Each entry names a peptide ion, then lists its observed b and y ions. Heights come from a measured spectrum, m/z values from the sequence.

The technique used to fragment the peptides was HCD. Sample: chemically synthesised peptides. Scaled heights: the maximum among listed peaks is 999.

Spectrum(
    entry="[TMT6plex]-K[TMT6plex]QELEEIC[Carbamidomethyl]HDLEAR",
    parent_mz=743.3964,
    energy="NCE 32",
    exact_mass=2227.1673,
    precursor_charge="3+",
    mass_to_charge=np.array([175.119,246.156,294.218,358.247,370.688,375.199,422.768,450.703,479.310,488.283,507.245,543.832,587.428,603.310,608.353,664.895,740.369,744.910,813.440,844.529,870.953,900.399,927.495,992.017,1013.483,1027.535,1086.656,1215.698,1271.568,1384.653]),
    int=np.array([519,739,70,100,110,30,579,90,200,639,50,430,90,170,999,500,230,330,130,80,939,370,230,549,190,260,140,170,130,150]),
    assignment=["y1","y2","b1++","b2++","y6++","y3","b3++","y7++","b4++","y4","y8++","b5++","b1","y5","b6++","b7++","y6","b8++","b9++","b3","b10++","y7","b11++","b12++","y8","b13++","b5","b6","y10","y11"]
)

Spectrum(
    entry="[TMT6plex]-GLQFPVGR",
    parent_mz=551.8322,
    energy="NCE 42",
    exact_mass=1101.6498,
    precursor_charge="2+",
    mass_to_charge=np.array([175.119,232.140,287.192,400.276,428.262,528.334,575.330,675.403,703.389,816.473]),
    int=np.array([430,120,190,320,270,999,130,719,70,60]),
    assignment=["y1","y2","b1","b2","y4","b3","y5","b4","y6","y7"]
)

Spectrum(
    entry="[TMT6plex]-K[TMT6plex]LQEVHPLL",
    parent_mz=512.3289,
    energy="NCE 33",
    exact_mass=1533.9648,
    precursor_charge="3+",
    mass_to_charge=np.array([245.186,342.239,350.760,414.789,479.310,528.845,597.374,957.613,1056.682]),
    int=np.array([60,230,10,20,320,599,999,20,60]),
    assignment=["y2","y3","b2++","b3++","b4++","b5++","b6++","b4","b5"]
)

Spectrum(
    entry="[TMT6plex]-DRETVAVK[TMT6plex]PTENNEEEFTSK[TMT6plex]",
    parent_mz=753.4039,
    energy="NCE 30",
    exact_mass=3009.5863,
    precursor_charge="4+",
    mass_to_charge=np.array([232.158,251.153,282.681,315.674,345.197,356.216,366.198,376.276,415.732,451.251,453.278,463.308,485.629,500.785,501.298,519.312,562.326,564.355,600.340,638.355,679.414,681.369,704.040,711.424,724.383,731.389,767.397,778.464,816.420,827.394,830.457,840.466,842.985,850.103,889.473,900.007,901.494,957.028,969.509,1000.562,1021.550,1086.071,1098.552,1150.592,1224.126]),
    int=np.array([10,30,60,40,60,40,40,380,30,80,110,999,10,50,30,40,160,989,160,350,450,729,10,509,749,10,759,30,180,10,10,230,70,70,10,80,20,80,110,20,80,100,20,140,10]),
    assignment=["y2++","b2++","y3++","b3++","b1","y4++","b4++","y1","b5++","b6++","b8+++","y2","b9+++","b7++","b2","b10+++","b11+++","y3","b12+++","b13+++","b8++","b14+++","y14+++","y4","b15+++","b4","b16+++","b10++","b17+++","y12++","b5","y5","b11++","b18+++","y19+++","b12++","b6","b13++","y6","b7","b14++","b15++","y7","b16++","b17++"]
)

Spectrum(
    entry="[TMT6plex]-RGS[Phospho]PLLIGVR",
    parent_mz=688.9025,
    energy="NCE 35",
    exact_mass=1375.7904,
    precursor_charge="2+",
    mass_to_charge=np.array([175.119,274.187,331.209,384.261,386.271,410.718,443.293,444.293,467.260,467.760,523.802,552.312,557.377,601.847,670.461,767.514,820.428,991.534,1202.686]),
    int=np.array([579,30,170,10,280,70,80,160,70,30,30,60,110,30,20,999,30,30,50]),
    assignment=["y1","y2","y3","y7++","b1","b5++","b2","y4","b6++","y8++","b7++","b8++","y5","b9++","y6","y7","b5","y9","b9"]
)

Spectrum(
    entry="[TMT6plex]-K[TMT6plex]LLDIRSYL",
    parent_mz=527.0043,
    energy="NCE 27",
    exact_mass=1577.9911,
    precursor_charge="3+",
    mass_to_charge=np.array([132.102,294.218,350.760,407.302,464.815,538.298,651.382,766.409]),
    int=np.array([20,30,30,30,999,10,370,20]),
    assignment=["y1","b1++","b2++","b3++","b4++","y4","y5","y6"]
)

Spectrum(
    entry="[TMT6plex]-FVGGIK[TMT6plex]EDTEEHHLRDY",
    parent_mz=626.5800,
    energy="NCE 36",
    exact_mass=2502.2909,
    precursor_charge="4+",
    mass_to_charge=np.array([182.081,297.108,352.180,377.239,420.709,453.209,476.307,485.230,530.850,533.328,566.293,590.350,595.371,600.276,600.989,646.676,652.884,676.671,703.352,709.694,767.930,832.451,840.411,900.980,969.454,1014.503,1064.037,1098.496]),
    int=np.array([70,30,470,250,400,180,160,100,410,90,689,370,200,170,130,50,999,50,939,40,609,609,220,130,80,50,30,40]),
    assignment=["y1","y2","y5++","b1","y6++","y3","b2","y7++","b6++","b3","y4","b4","b7++","y9++","b12+++","b13+++","b8++","y15+++","y5","y16+++","b10++","b11++","y6","b12++","y7","y15++","y16++","y8"]
)

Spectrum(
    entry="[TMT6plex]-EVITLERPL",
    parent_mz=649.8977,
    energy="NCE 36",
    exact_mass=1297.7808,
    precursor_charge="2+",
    mass_to_charge=np.array([359.213,385.256,458.281,514.298,571.365,627.382,672.413,728.430,785.497,841.514,914.540,940.583,1070.641]),
    int=np.array([521,869,478,43,391,87,608,217,391,304,999,434,87]),
    assignment=["b1","y3","b2","y4","b3","y5","b4","y6","b5","y7","b6","y8","b7"]
)

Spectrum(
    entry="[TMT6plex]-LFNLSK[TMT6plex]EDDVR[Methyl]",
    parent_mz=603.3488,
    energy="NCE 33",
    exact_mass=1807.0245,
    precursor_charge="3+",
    mass_to_charge=np.array([189.135,288.203,343.254,403.230,490.323,518.257,581.373,604.366,645.895,659.862,703.408,733.396,760.922,810.456]),
    int=np.array([80,949,50,50,20,10,30,30,20,10,100,50,999,30]),
    assignment=["y1","y2","b1","y3","b2","y4","b6++","b3","b7++","y9++","b8++","y10++","b9++","b10++"]
)

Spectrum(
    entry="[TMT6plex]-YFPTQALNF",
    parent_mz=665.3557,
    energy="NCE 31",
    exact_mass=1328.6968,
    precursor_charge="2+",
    mass_to_charge=np.array([166.086,280.129,393.234,540.302,738.402,866.461,937.498,1050.582]),
    int=np.array([260,260,120,739,330,549,999,290]),
    assignment=["y1","y2","b1","b2","b4","b5","b6","b7"]
)

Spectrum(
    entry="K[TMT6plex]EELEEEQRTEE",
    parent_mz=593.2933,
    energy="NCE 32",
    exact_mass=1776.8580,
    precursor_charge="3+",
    mass_to_charge=np.array([148.060,308.679,429.742,487.308,534.252,616.350,662.310,700.865,729.434,751.388,791.353,815.910,858.477,920.396,1049.438]),
    int=np.array([270,50,50,400,170,999,230,150,250,120,300,190,160,360,230]),
    assignment=["y1","b3++","b5++","b2","y4","b3","y5","b9++","b4","b10++","y6","b11++","b5","y7","y8"]
)

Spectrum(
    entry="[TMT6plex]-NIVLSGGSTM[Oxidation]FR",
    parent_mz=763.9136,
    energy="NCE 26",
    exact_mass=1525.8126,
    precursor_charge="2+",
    mass_to_charge=np.array([175.119,322.187,344.213,457.297,556.366,570.270,657.302,669.450,714.324,771.345,813.503,858.377,870.525,957.557,971.461,1058.604,1070.530,1183.614,1205.640,1352.708]),
    int=np.array([280,90,639,999,989,30,30,659,40,250,110,490,120,110,549,110,539,210,90,90]),
    assignment=["y1","y2","b1","b2","b3","y4","y5","b4","y6","y7","b6","y8","b7","b8","y9","b9","y10","y11","b10","b11"]
)

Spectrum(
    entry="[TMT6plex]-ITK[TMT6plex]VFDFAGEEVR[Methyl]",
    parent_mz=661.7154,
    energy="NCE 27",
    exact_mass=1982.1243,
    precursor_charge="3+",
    mass_to_charge=np.array([189.135,288.203,343.254,401.284,417.246,450.818,524.352,581.865,603.310,655.400,674.347,690.918,719.429,783.950,820.946,821.415,848.472,898.006,936.442,1083.510]),
    int=np.array([160,719,90,70,60,170,100,999,40,130,40,140,30,140,90,400,919,150,40,40]),
    assignment=["y1","y2","b1","b3++","y3","b4++","b5++","b6++","y5","b7++","y6","b8++","b9++","b10++","y12++","y7","b11++","b12++","y8","y9"]
)

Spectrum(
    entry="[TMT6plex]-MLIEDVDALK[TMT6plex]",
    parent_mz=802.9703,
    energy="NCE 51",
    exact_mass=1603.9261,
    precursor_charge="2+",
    mass_to_charge=np.array([361.211,376.276,474.295,489.360,560.397,587.379,675.424,716.421,831.448,889.519,1045.544]),
    int=np.array([999,210,400,50,80,90,20,60,100,10,30]),
    assignment=["b1","y1","b2","y2","y3","b3","y4","b4","b5","y6","b7"]
)